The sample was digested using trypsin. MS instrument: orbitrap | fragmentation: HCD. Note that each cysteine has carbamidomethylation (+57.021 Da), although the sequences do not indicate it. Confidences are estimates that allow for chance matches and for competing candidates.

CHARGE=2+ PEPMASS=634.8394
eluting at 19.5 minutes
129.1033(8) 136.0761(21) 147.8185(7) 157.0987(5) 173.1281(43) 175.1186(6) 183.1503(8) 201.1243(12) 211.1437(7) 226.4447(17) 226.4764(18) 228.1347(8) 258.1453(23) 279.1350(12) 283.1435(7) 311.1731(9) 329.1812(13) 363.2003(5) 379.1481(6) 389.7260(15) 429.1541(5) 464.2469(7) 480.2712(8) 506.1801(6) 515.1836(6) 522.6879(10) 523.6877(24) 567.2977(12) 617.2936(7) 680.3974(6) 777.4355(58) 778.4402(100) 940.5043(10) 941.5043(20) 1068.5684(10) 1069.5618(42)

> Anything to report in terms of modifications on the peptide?
No reportable modification.

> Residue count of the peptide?
Peptide length = 12 residues.

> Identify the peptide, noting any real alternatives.
1. TVGAYPLSPAHR	99%

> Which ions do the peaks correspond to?
y(1) 175.1186; y(4) 480.2712; y(5) 567.2977; y(6) 680.3974; y(7) 777.4355; y(8) 940.5043; y(10) 1068.5684; b(2) 201.1243; b(3) 258.1453; b(4) 329.1812; b(4)-H2O 311.1731; a(2) 173.1281; internal VGA 228.1347; imm. Y 136.0761

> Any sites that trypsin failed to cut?
Zero.